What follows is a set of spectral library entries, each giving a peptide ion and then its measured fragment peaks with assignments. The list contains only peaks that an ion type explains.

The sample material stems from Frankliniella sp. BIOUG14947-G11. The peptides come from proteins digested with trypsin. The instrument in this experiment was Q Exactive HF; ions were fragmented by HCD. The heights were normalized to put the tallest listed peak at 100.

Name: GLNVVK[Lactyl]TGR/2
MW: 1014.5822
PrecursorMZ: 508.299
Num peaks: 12
143.118 33 a_2
171.112 23 b_2
175.118 4 y_1
186.123 14 int. NV-CO
214.118 16 int. NV
285.155 31 b_3
316.690 5 y_5 2+
333.187 13 y_3
533.305 45 y_4
632.372 100 y_5
731.440 27 y_6
845.482 31 y_7
ID confidence: highly likely

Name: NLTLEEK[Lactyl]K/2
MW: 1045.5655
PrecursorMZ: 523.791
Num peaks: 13
129.102 18 y_1-H2O
130.086 8 y_1-NH3
147.113 11 y_1
200.139 100 a_2
228.134 33 b_2
312.154 8 b_3-NH3
329.181 7 b_3
347.228 22 y_2
458.260 9 y_3-H2O
476.272 13 y_3
605.313 30 y_4
718.394 30 y_5
819.444 91 y_6
ID confidence: highly likely

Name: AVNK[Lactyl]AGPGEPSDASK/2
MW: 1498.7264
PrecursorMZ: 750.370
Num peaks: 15
143.118 9 a_2
234.144 10 y_2
285.155 10 b_3
315.166 28 int. NK[Lactyl]
386.204 15 int. NK[Lactyl]A
485.272 28 b_4
539.284 7 b_5-NH3
556.311 10 b_5
604.294 50 y_6
613.334 8 b_6
665.314 9 y_13 2+
887.411 33 y_9
944.430 100 y_10
1015.464 62 y_11
1215.586 10 y_12
ID confidence: highly likely

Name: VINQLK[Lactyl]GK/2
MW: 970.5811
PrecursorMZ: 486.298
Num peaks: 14
129.102 14 y_1-H2O
185.165 100 a_2
204.134 10 y_2
213.159 26 b_2
228.134 6 int. IN
243.108 9 int. NQ
356.191 9 int. INQ
404.250 21 y_3
517.335 23 y_4
556.307 11 int. NQLK[Lactyl]
645.395 7 y_5
742.403 13 y_6-NH3
759.435 91 y_6
872.518 15 y_7
ID confidence: highly likely

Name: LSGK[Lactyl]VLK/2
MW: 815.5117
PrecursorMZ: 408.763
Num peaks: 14
129.102 25 y_1-H2O
130.086 7 y_1-NH3
147.113 15 y_1
173.128 32 a_2
201.123 13 b_2
258.143 3 b_3
260.196 12 y_2
345.176 13 int. SGK[Lactyl]
357.212 6 int. GK[Lactyl]V
359.265 9 y_3
444.245 12 int. SGK[Lactyl]V
557.330 5 b_5
616.402 48 y_5
703.433 100 y_6
ID confidence: highly likely